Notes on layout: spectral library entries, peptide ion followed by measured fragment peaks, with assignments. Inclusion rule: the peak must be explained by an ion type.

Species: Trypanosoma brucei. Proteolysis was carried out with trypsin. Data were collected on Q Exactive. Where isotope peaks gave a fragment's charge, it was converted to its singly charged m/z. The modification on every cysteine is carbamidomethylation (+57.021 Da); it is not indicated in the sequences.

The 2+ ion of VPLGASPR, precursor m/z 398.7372
'158.0921' '57' y1-NH3+
'169.1335' '161' a2+
'175.1190' '239' y1+
'197.1285' '218' b2+
'207.1128' '68' y4-NH3++
'272.1718' '45' y2+
'329.1830' '54' internal LGAS
'430.2393' '46' y4+
'487.2624' '999' y5+
'600.3467' '739' y6+
'697.4004' '806' y7+
Confidence: 0.99

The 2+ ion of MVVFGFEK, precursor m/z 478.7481
'102.0555' '74' imm(E)
'104.0535' '332' imm(M)
'120.0813' '762' imm(F)
'129.1026' '277' y1-H2O+
'130.0867' '120' y1-NH3+
'147.1132' '228' y1+
'171.1497' '81' internal VV-CO
'177.1026' '65' internal FG-CO
'199.1445' '31' internal VV
'203.1216' '999' a2+
'205.0978' '99' internal FG
'219.1495' '76' internal VF-CO
'231.1165' '286' b2+
'247.1441' '72' internal VF
'258.1454' '179' y2-H2O+
'276.1552' '160' y2+
'277.1172' '40' internal FE
'304.1656' '98' internal VFG
'334.1410' '31' internal GFE
'352.1664' '50' internal FGF
'451.2355' '34' internal VFGF
'627.3149' '430' y5+
'726.3835' '689' y6+
'825.4549' '153' y7+
Confidence: 0.99

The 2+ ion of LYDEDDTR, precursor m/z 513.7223
'102.0554' '70' imm(E)
'112.0873' '19' imm(R-NH3)
'136.0758' '999' imm(Y)
'158.0920' '42' y1-NH3+
'175.1194' '174' y1+
'217.0822' '16' internal DT
'245.0761' '26' internal DE
'249.1599' '322' a2+
'276.1668' '479' y2+
'277.1562' '28' b2+
'391.1924' '74' y3+
'506.2177' '52' y4+
'635.2610' '176' y5+
'750.2894' '597' y6+
'913.3549' '270' y7+
Confidence: 0.99

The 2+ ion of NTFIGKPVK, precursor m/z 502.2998
'120.0812' '744' imm(F)
'129.1026' '829' y1-H2O+
'130.0865' '370' y1-NH3+
'147.1129' '467' y1+
'169.1341' '66' internal PV-CO
'186.1238' '322' internal GK
'188.1033' '508' a2+
'197.1293' '136' internal PV
'198.0876' '198' b2-H2O+
'199.0719' '44' b2-NH3+
'216.0981' '579' b2+
'221.1286' '143' internal TF-CO
'233.1653' '124' internal FI-CO
'246.1811' '66' y2+
'249.1233' '66' internal TF
'261.1605' '52' internal FI
'325.2239' '50' y3-H2O+
'343.2343' '872' y3+
'345.1561' '213' b3-H2O+
'363.1656' '226' b3+
'445.2777' '82' y8++
'493.2987' '97' precursor-H2O++
'528.3519' '825' y5+
'641.4361' '885' y6+
'788.5026' '999' y7+
'889.5533' '41' y8+
Confidence: 0.99